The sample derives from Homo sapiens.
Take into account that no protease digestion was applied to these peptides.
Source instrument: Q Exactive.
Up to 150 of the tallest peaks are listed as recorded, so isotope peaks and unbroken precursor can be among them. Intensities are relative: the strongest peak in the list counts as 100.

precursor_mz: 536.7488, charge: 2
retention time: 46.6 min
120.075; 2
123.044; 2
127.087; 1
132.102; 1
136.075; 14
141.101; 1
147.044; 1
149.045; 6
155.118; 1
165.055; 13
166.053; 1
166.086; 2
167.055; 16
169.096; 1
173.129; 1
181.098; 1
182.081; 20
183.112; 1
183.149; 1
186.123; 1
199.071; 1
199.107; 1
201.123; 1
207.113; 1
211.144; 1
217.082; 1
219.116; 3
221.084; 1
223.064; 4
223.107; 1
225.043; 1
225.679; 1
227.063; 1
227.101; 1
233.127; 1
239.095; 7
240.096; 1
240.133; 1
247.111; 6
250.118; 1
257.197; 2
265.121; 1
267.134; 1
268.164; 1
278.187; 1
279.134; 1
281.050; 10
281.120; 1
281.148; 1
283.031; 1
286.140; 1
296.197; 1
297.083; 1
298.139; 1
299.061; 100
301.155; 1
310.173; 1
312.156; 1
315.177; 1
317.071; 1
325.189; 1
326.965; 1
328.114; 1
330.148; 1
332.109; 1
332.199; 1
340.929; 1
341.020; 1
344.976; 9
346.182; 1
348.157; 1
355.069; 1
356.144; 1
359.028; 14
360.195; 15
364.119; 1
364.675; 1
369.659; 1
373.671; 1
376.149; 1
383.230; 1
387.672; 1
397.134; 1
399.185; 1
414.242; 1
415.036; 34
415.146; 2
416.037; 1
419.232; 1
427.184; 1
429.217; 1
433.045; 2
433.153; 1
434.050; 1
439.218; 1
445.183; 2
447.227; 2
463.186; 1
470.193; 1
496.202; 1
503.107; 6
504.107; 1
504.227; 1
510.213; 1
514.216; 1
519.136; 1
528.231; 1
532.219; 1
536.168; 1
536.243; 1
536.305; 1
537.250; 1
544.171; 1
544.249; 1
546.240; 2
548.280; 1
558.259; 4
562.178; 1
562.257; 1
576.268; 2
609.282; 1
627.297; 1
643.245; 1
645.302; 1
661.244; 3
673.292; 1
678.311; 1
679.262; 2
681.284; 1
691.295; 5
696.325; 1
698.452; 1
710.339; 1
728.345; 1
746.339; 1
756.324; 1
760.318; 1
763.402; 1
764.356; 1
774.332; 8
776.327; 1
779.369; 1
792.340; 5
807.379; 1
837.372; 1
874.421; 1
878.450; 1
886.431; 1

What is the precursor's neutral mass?
The m/z less the proton mass (1.00728), all multiplied by 2, is 1071.483 Da.

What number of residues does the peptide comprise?
Length: 9 residues.

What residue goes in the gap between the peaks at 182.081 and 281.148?
The match is valine (V): gap 99.067, residue mass 99.068.

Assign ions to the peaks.
y1	182.081
y2	281.148
b2	247.111
b3	360.195
b4	447.227
b5	576.268
b6	691.295
b7	792.340
b2-CH4SO	183.112
b3-CH4SO	296.197
b4-CH4SO	383.230
b4-H2O	429.217
b5-H2O	558.259
b6-CH4SO	627.297
b6-H2O	673.292
b7-CH4SO	728.345
b7-H2O	774.332
a2	219.116
a3	332.199
a4	419.232
precursor-NH3(2+)	528.231
internal SED	332.109
internal SEDT	433.153
imm. Y	136.075

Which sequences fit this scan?
M[Oxidation]VISEDTVY, probability 0.99

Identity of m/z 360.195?
m/z 360.195: b3, the first 3 residues (MVI), charge 1+.

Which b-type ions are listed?
b2, b3, b4, b5, b6 and b7.

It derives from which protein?
WD repeat-containing protein 76 (WDR76, Q9H967), residues 301 to 309.

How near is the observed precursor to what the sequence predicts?
The computed m/z is 536.7470; the error is therefore +3.4 ppm.